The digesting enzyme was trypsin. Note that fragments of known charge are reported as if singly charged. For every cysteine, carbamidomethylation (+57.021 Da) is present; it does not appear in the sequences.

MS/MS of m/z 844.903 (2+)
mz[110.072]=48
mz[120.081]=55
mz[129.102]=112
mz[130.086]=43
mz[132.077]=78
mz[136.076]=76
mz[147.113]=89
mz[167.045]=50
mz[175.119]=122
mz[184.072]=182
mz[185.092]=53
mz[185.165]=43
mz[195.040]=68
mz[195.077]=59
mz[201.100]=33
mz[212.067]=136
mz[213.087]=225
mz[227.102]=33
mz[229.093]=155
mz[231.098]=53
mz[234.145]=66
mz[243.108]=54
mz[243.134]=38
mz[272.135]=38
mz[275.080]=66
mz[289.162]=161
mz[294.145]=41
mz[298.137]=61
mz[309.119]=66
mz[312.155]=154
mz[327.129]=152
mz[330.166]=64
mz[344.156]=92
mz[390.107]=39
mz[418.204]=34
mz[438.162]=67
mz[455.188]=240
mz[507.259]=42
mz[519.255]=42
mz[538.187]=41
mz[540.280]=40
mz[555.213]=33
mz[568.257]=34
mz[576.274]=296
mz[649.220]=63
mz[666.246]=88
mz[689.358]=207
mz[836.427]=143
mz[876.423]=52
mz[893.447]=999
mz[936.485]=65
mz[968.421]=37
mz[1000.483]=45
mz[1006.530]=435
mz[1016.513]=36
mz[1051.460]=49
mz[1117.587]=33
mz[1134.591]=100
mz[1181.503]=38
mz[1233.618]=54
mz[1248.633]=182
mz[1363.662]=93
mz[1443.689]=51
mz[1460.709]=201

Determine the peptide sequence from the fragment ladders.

Precursor neutral mass is 1687.791 Da (m/z 844.903, charge state 2+).

y fragments, read from the C-terminus, starting with one water and one proton (19.018):
y1 175.119: +156.101 = R
y2 289.162: +114.043 = N
y3 418.204: +129.042 = E
y4 519.255: +101.051 = T
y5 576.274: +57.019 = G
y6 689.358: +113.084 = L/I
y7 836.427: +147.069 = F
y8 893.447: +57.020 = G
y9 1006.530: +113.083 = L/I
y10 1134.591: +128.061 = Q
y11 1248.633: +114.042 = N
y12 1363.662: +115.029 = D
y13 1460.709: +97.047 = P
Interval from the last y ion to the full peptide (MH+): 228.09 = a gap consistent with M + P, or N + N

The b ladder begins at 1.007 (a proton) and is read from the N-terminus:
b2 229.093: +228.086 = a gap consistent with M + P, or N + N
b? 555.213: +326.120 = possibly Y + Y

The steps fix {228.086}PDNQLGFLGTENR, where a mass stands for residues that they leave open. L is written for L/I.

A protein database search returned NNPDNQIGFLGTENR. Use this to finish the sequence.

The gap of 228.086 is NN, calculated 228.086.
Peptide mass: 1687.791 Da (calculated).

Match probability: 99%
Fragment assignments:
* 120.081 = immonium F
* 175.119 = y1
* 185.092 = PD-CO internal
* 201.100 = a2
* 212.067 = b2-NH3
* 213.087 = PD internal
* 229.093 = b2
* 231.098 = TE internal
* 243.108 = NQ internal
* 272.135 = y2-NH3
* 289.162 = y2
* 309.119 = b3-NH3
* 327.129 = NPD internal
* 418.204 = y3
* 455.188 = PDNQ internal
* 519.255 = y4
* 538.187 = b5-NH3
* 555.213 = b5
* 576.274 = y5
* 666.246 = b6-NH3
* 689.358 = y6
* 836.427 = y7
* 876.423 = y8-NH3
* 893.447 = y8
* 1006.530 = y9
* 1134.591 = y10
* 1248.633 = y11
* 1363.662 = y12
* 1443.689 = y13-NH3
* 1460.709 = y13